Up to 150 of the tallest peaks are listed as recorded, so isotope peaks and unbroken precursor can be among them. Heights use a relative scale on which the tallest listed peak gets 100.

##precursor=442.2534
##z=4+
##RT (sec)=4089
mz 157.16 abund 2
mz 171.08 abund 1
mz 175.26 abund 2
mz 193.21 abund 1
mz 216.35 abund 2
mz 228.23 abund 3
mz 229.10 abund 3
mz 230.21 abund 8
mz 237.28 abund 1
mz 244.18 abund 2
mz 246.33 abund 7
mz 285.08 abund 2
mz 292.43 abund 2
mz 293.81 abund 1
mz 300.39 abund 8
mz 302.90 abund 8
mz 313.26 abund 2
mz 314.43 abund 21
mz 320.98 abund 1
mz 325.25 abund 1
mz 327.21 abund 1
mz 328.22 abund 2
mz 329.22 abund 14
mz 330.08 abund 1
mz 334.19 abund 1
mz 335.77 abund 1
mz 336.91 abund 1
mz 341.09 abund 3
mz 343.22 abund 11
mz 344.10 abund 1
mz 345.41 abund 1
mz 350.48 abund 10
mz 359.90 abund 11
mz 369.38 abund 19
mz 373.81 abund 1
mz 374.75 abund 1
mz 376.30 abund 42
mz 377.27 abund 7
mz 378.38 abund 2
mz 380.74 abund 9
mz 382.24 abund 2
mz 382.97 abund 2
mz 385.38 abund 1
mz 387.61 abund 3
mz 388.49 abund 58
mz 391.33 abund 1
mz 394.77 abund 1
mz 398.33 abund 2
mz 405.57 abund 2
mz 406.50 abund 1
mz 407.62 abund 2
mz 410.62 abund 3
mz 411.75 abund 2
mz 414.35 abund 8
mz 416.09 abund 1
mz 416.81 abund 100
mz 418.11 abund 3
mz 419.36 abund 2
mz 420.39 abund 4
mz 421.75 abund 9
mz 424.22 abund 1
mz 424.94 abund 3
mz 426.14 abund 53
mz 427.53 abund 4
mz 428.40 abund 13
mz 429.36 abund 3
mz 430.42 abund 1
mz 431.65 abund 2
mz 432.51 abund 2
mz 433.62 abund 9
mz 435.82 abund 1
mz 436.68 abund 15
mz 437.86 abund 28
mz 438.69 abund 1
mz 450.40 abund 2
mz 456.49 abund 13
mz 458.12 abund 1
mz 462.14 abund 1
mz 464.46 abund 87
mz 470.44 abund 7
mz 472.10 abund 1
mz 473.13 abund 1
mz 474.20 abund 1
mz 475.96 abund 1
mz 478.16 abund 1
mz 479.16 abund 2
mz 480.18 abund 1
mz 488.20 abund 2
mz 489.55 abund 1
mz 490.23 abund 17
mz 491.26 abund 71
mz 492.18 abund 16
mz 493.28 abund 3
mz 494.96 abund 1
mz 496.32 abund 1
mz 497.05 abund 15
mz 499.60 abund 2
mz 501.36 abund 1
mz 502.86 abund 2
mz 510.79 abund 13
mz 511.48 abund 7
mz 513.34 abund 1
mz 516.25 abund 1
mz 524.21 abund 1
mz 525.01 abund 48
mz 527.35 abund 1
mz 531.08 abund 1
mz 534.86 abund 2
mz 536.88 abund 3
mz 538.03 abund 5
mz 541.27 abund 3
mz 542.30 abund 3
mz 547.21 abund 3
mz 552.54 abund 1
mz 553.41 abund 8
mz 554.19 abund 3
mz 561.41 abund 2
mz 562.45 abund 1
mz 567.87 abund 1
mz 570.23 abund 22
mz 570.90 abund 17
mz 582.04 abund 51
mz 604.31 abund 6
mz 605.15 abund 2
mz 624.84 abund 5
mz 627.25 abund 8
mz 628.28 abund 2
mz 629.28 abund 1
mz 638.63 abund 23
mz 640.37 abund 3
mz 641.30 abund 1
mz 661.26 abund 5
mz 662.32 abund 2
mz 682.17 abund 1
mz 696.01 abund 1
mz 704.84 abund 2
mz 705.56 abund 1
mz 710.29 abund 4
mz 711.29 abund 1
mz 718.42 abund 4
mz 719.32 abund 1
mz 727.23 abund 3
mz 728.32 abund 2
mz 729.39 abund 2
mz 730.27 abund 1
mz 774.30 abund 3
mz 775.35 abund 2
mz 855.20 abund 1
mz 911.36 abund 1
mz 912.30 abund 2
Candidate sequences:
#1 [+229.1629]-IFHFHHGGLDK[+229.1629]: almost certain
Modified residues: a TMT 6/10/11-plex tag on the N-terminus and a TMT 6/10/11-plex tag on K11
Chemical formula: C78[13C]8H126N20[15N]2O18
Calculated monoisotopic mass: 1764.9830 Da
Precursor mass error: +0.9 ppm
Explained intensity: 62%
Bond coverage: 10 of 10
Protein: TBC1 domain family, member 16 (Tbc1d16, A2ABG4)
Residues: 333-343
Residues whose order the peaks leave open: none
Annotated peaks:
314.43  b3^2
343.22  b1
359.90  y5^2
369.38  b7^3
376.30  y1
377.27  y1 isotope
380.74  y8^3
388.49  b8^3
426.14  b9^3 or y9^3
428.40  y6^2
437.86  precursor-18^4
456.49  b5^2
464.46  b10^3
490.23  b2
491.26  y2
492.18  y2 isotope
497.05  y7^2
525.01  b6^2
553.41  b7^2
570.23  y8^2
582.04  b8^2
604.31  y3
605.15  y3 isotope
627.25  b3
628.28  b3 isotope
638.63  b9^2 or y9^2
661.26  y4
662.32  y4 isotope
718.42  y5
719.32  y5 isotope
774.30  b4
775.35  b4 isotope

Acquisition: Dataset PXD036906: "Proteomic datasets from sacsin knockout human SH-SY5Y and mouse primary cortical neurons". The sample was prepared from Mus musculus. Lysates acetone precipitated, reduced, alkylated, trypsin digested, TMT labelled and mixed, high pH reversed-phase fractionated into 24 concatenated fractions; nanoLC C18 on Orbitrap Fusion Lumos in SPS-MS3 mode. Peptides were generated by digestion with trypsin. The spectra were recorded with CID fragmentation. Fragments were measured at unit resolution, so match them within 0.5 m/z.